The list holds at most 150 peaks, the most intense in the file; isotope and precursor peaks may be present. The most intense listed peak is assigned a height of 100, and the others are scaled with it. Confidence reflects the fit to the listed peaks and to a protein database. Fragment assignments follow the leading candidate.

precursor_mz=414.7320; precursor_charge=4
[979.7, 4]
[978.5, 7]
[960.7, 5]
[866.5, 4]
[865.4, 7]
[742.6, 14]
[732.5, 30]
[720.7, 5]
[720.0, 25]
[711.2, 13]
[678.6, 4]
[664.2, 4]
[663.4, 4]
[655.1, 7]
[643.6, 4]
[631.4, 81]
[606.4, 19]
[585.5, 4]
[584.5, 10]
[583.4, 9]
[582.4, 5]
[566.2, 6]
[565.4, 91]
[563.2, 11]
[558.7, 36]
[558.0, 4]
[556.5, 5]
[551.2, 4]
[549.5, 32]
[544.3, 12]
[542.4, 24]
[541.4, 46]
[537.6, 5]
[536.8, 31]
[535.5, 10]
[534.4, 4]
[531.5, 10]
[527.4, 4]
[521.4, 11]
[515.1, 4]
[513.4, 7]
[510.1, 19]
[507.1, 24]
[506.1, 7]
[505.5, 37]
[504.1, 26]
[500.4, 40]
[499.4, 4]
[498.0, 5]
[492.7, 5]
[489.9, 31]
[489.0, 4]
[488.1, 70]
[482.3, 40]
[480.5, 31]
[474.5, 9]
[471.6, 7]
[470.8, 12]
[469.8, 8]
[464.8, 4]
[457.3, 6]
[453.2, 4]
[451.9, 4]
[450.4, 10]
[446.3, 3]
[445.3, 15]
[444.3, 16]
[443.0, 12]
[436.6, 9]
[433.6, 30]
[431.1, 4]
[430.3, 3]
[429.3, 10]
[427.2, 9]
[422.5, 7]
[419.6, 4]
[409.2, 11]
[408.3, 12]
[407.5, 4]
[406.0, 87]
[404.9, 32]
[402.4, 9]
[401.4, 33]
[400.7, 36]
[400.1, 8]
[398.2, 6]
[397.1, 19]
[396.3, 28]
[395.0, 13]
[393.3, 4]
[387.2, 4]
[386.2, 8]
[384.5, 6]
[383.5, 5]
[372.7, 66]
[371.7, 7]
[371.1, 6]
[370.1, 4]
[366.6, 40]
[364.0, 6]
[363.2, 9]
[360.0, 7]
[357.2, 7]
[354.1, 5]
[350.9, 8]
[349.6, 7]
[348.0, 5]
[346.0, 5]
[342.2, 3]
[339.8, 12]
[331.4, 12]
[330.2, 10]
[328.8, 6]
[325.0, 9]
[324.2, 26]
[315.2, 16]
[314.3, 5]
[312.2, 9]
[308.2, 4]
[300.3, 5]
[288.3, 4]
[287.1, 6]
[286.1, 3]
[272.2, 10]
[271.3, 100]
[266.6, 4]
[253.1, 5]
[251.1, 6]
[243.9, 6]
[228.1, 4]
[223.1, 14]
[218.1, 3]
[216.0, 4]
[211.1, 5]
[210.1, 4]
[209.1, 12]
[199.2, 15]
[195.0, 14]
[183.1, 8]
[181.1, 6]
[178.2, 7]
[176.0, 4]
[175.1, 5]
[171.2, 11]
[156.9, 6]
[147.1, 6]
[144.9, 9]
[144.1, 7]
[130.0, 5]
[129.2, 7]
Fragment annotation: 147.1 is y1 | 218.1 is y2 | 444.3 is y4 | 541.4 is y5 | 271.3 is y5^2 | 339.8 is y6^2 | 396.3 is y7^2 | 469.8 is y8^2 | 505.5 is y9^2 | 606.4 is y11^2 | 488.1 is y13^3 | 195.0 is b2 | 308.2 is b3 | 324.2 is b6^2 | 865.4 is b8 | 433.6 is b8^2 | 978.5 is b9 | 489.9 is b9^2 | 558.7 is b10^2 | 372.7 is b10^3 | 720.0 is b13^2 | 480.5 is b13^3 | 223.1 is b4^2 or y4^2 | 404.9 is y11^3 or b11^3 | 427.2 is b4-H2O or y4-NH3 | 866.5 is b8 isotope
Ranking:
1) GHIHSDAFLHPILAK 0.99
PTMs: none; Chemical formula: C77H118N22O19; Matched intensity: 33%; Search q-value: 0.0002; Neutral mass: 1654.899 Da; Order not shown by the fragments: G1-H2, S5-D6

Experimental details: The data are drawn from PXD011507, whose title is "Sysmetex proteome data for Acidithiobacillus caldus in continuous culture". The biological material was derived from Acidithiobacillus caldus. Sample conditions: strain: DSM 8584; genome: GCF_000175575.2; setting: axenic continuous culture, 38 °C; medium: Mackintosh basal salt medium with 5 mM potassium tetrathionate, pH 2.0. The peptides result from digestion with trypsin. The peptide ions were fragmented by CID; the mass spectrometer was LTQ Orbitrap Elite. Fragment tolerance: 0.5 m/z.